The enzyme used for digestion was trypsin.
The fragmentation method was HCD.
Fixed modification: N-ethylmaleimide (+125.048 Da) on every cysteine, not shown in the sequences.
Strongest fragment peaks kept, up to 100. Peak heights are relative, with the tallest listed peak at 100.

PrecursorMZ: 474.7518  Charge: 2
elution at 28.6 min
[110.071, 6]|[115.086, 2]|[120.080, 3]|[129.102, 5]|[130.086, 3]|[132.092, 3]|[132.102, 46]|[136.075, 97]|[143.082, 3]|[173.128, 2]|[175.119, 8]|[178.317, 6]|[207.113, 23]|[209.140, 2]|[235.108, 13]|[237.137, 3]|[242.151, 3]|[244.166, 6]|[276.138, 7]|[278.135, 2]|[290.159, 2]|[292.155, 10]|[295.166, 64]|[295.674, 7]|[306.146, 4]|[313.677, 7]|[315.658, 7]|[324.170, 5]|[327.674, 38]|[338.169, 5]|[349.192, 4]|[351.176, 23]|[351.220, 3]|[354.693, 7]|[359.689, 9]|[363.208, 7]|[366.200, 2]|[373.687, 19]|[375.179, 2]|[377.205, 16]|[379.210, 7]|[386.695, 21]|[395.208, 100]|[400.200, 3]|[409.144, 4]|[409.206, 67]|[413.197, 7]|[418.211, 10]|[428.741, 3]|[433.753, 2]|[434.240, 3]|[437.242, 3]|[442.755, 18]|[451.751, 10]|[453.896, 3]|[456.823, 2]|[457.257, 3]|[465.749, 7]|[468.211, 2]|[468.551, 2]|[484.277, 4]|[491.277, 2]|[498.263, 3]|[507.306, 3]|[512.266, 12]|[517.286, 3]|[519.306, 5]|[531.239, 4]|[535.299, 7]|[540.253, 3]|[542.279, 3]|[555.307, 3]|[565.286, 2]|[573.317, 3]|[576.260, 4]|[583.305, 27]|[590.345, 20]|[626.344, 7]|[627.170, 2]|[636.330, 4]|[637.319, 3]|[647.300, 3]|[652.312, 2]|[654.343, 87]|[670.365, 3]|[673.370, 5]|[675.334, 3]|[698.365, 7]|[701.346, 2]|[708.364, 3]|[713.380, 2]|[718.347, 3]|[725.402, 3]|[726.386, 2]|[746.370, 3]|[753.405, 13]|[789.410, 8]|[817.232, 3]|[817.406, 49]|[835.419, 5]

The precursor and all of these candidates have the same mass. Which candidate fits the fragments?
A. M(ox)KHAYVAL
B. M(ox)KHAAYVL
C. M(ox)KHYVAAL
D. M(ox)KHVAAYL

D.

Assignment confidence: almost certain, 99%
Peak labels:
  136.075 immonium Y
  654.343 b6
  409.206 b7++
  295.166 y2
  817.406 b7
  132.102 y1
  327.674 b6++
  583.305 b5
  207.113 int AY-CO
  590.345 b6-CH4SO
  442.755 parent-CH4SO++
  235.108 int AY
  753.405 b7-CH4SO
  512.266 b4
  292.155 b5++
  789.410 a7
  465.749 parent-H2O++
  276.138 b2
  379.210 int HVAA
  413.197 b3
  626.344 a6
  110.071 immonium H
  519.306 b5-CH4SO
  673.370 y6
  306.146 int AAY
  636.330 b6-H2O
  637.319 b6-NH3
  237.137 int HV
  143.082 int AA
  400.200 b7-H2O++
  555.307 a5
  242.151 int VAA
  437.242 y4
  565.286 b5-H2O
  366.200 y3
  209.140 int HV-CO
  115.086 int AA-CO